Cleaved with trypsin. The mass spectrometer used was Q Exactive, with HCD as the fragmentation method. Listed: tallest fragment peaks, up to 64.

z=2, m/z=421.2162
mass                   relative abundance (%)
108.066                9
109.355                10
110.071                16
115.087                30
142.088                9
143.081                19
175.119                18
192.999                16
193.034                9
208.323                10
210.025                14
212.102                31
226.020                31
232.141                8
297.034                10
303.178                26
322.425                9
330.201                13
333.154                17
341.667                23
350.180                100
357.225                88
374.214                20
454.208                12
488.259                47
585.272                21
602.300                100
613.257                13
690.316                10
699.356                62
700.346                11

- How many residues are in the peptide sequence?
  A total of 9 residues.

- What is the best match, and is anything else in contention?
  AAPNNAAGR
Match confidence: confident, 99%

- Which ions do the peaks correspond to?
  115.09 a2 | 143.08 b2 | 175.12 y1 | 212.10 int. PN | 232.14 y2 | 303.18 y3 | 341.67 y7-NH3++ | 350.18 y7++ | 374.21 y4 | 488.26 y5 | 585.27 y6-NH3 | 602.30 y6 | 699.36 y7